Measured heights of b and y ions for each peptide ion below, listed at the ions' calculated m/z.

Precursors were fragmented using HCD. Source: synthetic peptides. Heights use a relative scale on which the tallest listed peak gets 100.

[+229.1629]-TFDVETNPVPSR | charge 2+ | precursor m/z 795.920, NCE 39
175.119 28 y1
262.151 3 y2
331.218 30 b1
359.204 52 y3
458.272 3 y4
478.286 11 b2
555.325 35 y5
593.313 100 b3
669.368 12 y6
692.382 31 b4
770.416 33 y7
821.424 38 b5
899.458 13 y8
922.472 22 b6
998.527 64 y9
1036.515 53 b7
1113.553 13 y10
1133.568 9 b8
1232.636 8 b9
1260.622 20 y11

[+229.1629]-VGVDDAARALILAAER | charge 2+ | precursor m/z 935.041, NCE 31
175.119 67 y1
577.854 67 y11 2+
600.355 50 b4
635.367 100 y12 2+
715.382 67 b5
847.986 33 b15 2+
1154.700 17 y11

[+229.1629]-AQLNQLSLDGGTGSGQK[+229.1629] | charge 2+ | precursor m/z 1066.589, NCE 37
301.207 74 b1
376.276 66 y1
429.266 100 b2
504.334 8 y2
542.350 36 b3
561.356 22 y3
648.388 14 y4
656.393 53 b4
705.409 20 y5
784.451 52 b5
806.457 10 y6
863.478 8 y7
897.536 20 b6
920.500 48 y8
984.568 13 b7
1035.527 20 y9
1148.611 8 y10
1212.679 10 b9
1235.643 13 y11

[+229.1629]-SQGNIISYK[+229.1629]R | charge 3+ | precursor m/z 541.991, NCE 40
175.119 51 y1
266.692 3 y2 2+
317.202 14 b1
348.224 3 y3 2+
391.740 6 y4 2+
445.261 15 b2
448.282 5 y5 2+
502.282 18 b3
504.824 5 y6 2+
561.845 2 y7 2+
590.356 10 y8 2+
616.325 100 b4
654.385 14 y9 2+
695.440 3 y3
725.427 26 b9 2+
729.409 44 b5
782.472 20 y4
842.493 11 b6
895.556 14 y5
929.525 8 b7
1008.640 4 y6
1092.589 3 b8
1122.683 3 y7
1179.705 8 y8

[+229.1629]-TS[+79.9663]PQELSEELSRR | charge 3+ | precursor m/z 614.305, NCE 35
175.119 32 y1
266.172 13 y4 2+
330.693 14 y5 2+
331.218 9 b1
395.214 3 y6 2+
418.252 12 y3
438.730 8 y7 2+
495.272 24 y8 2+
498.216 17 b2
531.336 5 y4
559.794 4 y9 2+
660.379 5 y5
672.349 100 y11 2+
723.328 9 b4
789.421 6 y6
852.370 15 b5
876.453 9 y7

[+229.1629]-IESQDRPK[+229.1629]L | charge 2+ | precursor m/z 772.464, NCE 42
343.254 55 b1
371.760 23 y4 2+
472.297 51 b2
479.761 7 b6 2+
489.360 7 y2
536.819 19 y7 2+
559.329 13 b3
586.413 100 y3
687.387 12 b4
706.917 12 b8 2+
742.514 79 y4
802.414 74 b5
857.541 9 y5
958.516 13 b6
1072.631 36 y7
1201.674 32 y8